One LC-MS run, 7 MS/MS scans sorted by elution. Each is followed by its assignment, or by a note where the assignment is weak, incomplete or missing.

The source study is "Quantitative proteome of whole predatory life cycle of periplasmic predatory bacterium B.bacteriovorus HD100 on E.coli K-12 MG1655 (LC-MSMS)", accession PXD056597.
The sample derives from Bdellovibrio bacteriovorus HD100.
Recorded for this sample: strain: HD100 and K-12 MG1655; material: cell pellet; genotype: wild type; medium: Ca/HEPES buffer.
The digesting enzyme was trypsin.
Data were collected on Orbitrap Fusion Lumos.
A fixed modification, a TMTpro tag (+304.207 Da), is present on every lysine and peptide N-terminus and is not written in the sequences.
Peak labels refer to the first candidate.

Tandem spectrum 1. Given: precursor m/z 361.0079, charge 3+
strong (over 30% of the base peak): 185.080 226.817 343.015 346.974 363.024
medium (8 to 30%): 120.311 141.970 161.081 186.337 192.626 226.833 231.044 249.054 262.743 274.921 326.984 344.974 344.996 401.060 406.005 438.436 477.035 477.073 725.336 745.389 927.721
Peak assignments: no ion series assigned
Potential peptides: unknown

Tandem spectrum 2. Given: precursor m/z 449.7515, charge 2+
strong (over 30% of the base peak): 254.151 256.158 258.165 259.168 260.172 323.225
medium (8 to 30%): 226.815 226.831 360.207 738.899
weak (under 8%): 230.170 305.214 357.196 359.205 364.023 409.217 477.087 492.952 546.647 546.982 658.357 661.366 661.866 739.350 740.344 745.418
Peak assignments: no ion series assigned
Potential peptides: unidentified

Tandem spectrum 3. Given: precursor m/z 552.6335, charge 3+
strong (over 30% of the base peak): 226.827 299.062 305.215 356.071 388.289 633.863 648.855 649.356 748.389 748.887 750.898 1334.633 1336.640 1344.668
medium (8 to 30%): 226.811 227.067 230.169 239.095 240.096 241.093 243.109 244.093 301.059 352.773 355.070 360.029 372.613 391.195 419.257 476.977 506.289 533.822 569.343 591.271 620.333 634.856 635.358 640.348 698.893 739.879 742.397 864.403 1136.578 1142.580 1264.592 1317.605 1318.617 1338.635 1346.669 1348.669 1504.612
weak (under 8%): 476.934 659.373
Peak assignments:
  243.109 y2-18
  244.093 y2-17
  305.215 whole tag
  419.257 b1
  506.289 b2
  620.333 b3
  640.348 b6-17^2
  648.855 b6^2
  649.356 b6^2 13C
  864.403 b5
Potential peptides: {"NSNEDKVQN": "70%", "another sequence or form": "30%"}

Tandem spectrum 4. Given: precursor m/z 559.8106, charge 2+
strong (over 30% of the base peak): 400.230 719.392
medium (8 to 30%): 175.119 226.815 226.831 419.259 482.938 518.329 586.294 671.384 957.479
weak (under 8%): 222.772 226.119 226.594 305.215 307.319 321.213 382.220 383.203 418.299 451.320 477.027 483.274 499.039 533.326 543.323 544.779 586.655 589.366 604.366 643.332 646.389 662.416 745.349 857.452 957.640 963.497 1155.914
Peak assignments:
  175.119 y1
  226.119 int. PQ
  305.215 whole tag
  382.220 y3-18
  383.203 y3-17
  400.230 y3
  418.299 b1
  533.326 b2
  586.294 y5
  604.366 b3
  719.392 b4
Potential peptides: {"IDADPQR": "65%", "another sequence or form": "35%"}

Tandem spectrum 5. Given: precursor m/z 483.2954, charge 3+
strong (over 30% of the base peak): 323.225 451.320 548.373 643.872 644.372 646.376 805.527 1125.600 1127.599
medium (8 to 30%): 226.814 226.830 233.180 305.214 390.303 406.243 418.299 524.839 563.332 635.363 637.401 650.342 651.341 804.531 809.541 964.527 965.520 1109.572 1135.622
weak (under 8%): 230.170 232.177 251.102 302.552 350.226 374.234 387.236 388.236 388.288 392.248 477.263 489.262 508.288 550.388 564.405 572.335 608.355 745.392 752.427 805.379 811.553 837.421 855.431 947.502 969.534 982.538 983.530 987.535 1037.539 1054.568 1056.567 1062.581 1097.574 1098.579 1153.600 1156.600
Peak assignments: no ion series assigned
Potential peptides: no reliable match

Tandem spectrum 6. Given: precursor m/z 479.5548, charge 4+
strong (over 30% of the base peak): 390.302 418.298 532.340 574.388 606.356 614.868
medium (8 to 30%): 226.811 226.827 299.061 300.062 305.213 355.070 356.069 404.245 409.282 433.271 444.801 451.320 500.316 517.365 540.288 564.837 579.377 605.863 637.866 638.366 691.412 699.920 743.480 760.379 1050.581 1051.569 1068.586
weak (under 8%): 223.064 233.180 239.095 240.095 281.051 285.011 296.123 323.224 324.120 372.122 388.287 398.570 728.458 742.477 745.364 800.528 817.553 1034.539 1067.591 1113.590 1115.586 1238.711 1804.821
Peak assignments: no ion series assigned
Potential peptides: unknown

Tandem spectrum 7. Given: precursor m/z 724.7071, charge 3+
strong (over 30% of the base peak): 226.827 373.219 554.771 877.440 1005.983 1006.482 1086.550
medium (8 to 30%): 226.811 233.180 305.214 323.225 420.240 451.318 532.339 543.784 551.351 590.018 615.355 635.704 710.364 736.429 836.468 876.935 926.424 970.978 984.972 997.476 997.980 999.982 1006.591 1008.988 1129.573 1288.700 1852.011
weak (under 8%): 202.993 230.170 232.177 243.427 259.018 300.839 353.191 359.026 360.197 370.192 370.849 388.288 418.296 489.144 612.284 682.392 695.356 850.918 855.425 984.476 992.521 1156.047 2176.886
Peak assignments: no ion series assigned
Potential peptides: unidentified